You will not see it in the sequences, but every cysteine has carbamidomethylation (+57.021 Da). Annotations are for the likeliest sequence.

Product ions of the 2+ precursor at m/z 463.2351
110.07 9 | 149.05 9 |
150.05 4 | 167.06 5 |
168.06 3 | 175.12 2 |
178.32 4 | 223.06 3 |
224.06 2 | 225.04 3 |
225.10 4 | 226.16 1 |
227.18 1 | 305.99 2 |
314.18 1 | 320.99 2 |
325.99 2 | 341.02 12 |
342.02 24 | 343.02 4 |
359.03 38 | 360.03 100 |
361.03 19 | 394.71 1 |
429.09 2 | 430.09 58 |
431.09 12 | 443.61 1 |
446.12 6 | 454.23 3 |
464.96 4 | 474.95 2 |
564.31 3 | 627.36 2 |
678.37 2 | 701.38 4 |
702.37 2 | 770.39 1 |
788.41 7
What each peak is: 175.12 is y1+ +R; 564.31 is y4+ +EIF; 701.38 is y5+ +H; 788.41 is y6+ +S; 394.71 is y6++; 225.10 is b2+ +HS; 454.23 is p-H2O++; 110.07 is immonium H
ID: HSHEIFR
Posterior probability: 90%
PTMs: none | Molecular formula: C41H60N14O11 | Calculated monoisotopic mass: 924.4566 Da | Error: -1.0 ppm | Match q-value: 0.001 | From protein: Transcription termination factor 1 (TTF1, Q15361) | Location: 32-38 | Species: Homo sapiens

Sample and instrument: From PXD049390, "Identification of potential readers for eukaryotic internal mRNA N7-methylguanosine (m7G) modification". Sample species: Homo sapiens. The sample: strain: HepG2; material: cell lysate; extract: biotinylated RNA probe streptavidin pull-down; fraction: gel band 02. Proteins were proteolysed with trypsin. The experiment used Orbitrap Fusion Lumos as its mass spectrometer.